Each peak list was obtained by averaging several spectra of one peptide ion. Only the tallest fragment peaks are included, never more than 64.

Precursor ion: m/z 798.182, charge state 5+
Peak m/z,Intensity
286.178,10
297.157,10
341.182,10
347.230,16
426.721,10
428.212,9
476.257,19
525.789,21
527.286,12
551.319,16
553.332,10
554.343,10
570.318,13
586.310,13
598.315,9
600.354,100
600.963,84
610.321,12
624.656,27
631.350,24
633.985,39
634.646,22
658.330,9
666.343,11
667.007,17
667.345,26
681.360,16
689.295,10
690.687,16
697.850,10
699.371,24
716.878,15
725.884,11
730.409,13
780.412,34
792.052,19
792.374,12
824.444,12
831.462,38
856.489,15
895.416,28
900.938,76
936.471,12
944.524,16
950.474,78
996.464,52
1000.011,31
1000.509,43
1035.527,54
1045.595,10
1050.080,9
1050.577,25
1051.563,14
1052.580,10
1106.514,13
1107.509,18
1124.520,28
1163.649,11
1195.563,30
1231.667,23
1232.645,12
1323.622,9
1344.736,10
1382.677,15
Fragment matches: 347.23 [y3], 551.32 [y5], 666.34 [y6], 895.42 [y8], 996.46 [y9], 1124.52 [y10], 1195.56 [y11], 1323.62 [y12], 286.18 [b5^2], 856.49 [b8], 900.94 [b16^2], 600.96 [b16^3], 950.47 [b17^2], 633.99 [b17^3], 1000.01 [b18^2], 667.01 [b18^3], 1035.53 [b19^2], 690.69 [b19^3], 1106.51 [y10-H2O], 1107.51 [y10-NH3], 667.35 [b18^3 M+1], 1000.51 [b18^2 M+1]
Candidates: {"TRVTLLGDYAHTHGYDVVAYGN(+0.98)TGTQAQTDNDGFLSK": "90%"}
Modifications: deamidation on N22; Share of listed intensity explained: 50%; Species: Escherichia coli; Residues whose order the peaks leave open: T1-L5, L6-D8, Y9-D16, Y20-T25, D30-N31, G33-F34, L35-K37

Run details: The biological source of the sample is Escherichia coli. Fragmentation by HCD.